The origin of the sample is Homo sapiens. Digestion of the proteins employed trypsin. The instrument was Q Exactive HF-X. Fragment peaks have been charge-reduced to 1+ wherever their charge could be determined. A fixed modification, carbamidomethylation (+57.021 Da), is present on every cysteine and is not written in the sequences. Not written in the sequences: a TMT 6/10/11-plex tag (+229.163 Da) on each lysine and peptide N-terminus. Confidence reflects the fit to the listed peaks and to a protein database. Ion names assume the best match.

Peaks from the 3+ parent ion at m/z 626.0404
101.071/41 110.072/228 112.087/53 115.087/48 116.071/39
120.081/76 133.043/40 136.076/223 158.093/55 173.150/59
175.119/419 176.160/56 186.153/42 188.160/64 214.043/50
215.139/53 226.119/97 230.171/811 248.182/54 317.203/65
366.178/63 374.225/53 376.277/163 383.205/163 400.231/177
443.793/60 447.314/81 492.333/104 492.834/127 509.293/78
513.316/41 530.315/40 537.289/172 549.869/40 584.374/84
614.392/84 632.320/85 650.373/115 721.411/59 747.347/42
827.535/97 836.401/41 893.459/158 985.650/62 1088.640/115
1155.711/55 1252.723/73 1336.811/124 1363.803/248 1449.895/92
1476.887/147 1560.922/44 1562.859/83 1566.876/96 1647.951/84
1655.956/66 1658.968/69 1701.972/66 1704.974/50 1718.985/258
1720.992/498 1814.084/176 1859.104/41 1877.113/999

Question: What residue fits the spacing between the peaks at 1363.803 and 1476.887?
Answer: Here the gap is 113.084, a match for leucine or isoleucine (L/I) with its residue mass of 113.084.

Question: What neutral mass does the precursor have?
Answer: (m/z − 1.00728) × 3 = 1875.099 Da.

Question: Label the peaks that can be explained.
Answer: 175.119 is y1+, 400.231 is y3+, 513.316 is y4+, 492.333 is y6++, 1155.711 is y8+, 317.203 is b1+, 374.225 is b2+, 537.289 is b3+, 650.373 is b4+, 721.411 is b5+, 893.459 is b7+, 1363.803 is b9+, 1476.887 is b10+, 158.093 is y1-NH3+, 383.205 is y3-NH3+, 509.293 is a3+, 530.315 is int. GDK, 101.071 is immonium Q, 112.087 is immonium R-NH3, 136.076 is immonium Y, 230.171 is cleaved tag, 492.834 is y6++ iso1

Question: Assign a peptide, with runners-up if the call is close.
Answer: SGYLAGDKLLPQR
Assignment confidence: near certain